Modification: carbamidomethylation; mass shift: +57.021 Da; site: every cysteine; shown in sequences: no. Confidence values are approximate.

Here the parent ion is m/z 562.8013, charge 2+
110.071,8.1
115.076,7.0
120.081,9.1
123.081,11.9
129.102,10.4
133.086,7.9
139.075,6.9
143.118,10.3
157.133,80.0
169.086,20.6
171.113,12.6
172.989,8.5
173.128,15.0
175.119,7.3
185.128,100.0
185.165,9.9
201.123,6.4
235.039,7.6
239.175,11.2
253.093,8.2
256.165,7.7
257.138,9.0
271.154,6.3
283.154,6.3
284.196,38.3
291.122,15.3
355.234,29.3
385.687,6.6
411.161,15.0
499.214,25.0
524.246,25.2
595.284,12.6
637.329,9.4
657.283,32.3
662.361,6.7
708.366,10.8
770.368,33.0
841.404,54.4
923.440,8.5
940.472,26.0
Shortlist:
1. ALVAIGTHDLD	0.99
Modified residues: none
Elemental formula: C49H81N13O17
Mass error: +0.6 ppm
Matched intensity: 65%
Backbone bonds with an ion: 5 of 10
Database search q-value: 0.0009
Protein match: Phenylalanine--tRNA ligase beta subunit (FARSB, Q9NSD9)
Position in protein: 155-165
Annotated peaks:
110.071: imm. H
143.118: VA-CO internal
157.133: a2
171.113: VA internal
185.128: b2
253.093: HD internal
284.196: b3
355.234: b4
385.687: y7++
411.161: GTHD internal
499.214: y4
657.283: y6
770.368: y7
841.404: y8
940.472: y9

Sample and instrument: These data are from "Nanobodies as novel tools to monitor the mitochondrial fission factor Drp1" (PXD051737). Organism of origin: Homo sapiens. Sample conditions: strain: U2OS; material: cell lysate pull-down (bound fraction); extract: nanotrap immunoprecipitation. Digested with trypsin. Mass spectrometer: Q Exactive HF. Where isotope peaks gave a fragment's charge, it was converted to its singly charged m/z.